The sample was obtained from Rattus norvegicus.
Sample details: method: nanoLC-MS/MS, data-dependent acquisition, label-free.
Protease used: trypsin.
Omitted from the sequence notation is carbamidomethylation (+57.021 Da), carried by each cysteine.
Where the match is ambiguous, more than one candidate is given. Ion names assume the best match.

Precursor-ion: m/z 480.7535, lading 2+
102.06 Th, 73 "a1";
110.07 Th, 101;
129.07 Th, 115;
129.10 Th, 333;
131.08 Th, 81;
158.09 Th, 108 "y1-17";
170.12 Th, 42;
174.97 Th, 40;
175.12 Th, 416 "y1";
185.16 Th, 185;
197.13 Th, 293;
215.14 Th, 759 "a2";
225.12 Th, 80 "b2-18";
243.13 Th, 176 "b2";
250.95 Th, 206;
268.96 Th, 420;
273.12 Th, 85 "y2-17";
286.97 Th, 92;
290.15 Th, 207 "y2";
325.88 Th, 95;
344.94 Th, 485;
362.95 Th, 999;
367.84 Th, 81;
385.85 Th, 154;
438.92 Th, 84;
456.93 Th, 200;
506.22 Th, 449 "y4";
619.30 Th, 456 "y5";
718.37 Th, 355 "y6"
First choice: EIVLSEDR - near certain, 98%
Chemical formula: C40H69N11O16
Calculated monoisotopic mass: 959.4924 Da
Intensity explained: 44%
Residues the ladder does not order: E1-I2, S5-E6